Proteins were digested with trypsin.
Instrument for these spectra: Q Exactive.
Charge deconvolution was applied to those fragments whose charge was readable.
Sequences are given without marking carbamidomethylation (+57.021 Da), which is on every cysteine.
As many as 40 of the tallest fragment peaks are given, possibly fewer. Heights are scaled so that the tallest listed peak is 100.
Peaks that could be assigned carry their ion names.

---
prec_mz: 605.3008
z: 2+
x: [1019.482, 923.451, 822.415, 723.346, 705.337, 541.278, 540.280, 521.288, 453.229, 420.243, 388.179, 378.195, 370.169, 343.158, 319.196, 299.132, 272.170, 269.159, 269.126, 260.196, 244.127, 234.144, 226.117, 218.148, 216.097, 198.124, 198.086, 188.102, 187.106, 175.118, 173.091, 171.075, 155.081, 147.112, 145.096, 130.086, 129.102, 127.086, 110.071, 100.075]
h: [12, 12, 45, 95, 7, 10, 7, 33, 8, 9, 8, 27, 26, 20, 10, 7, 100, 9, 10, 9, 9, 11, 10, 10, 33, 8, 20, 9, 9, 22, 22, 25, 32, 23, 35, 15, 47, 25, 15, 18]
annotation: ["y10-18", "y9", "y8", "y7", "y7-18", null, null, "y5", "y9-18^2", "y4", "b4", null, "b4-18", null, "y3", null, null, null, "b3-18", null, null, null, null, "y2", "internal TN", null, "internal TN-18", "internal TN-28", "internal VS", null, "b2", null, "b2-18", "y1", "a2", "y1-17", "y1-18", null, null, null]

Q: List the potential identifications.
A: ATNTVSDTTTAK
Assignment confidence: 0.99

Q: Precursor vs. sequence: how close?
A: The expected m/z is 605.3015, making the error -1.2 ppm.

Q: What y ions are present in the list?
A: y1, y2, y3, y4, y5, y7, y8 and y9.

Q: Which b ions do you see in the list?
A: b2 and b4.

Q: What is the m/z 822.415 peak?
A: That peak, m/z 822.415, is y8: the last 8 residues (VSDTTTAK), charge 1+.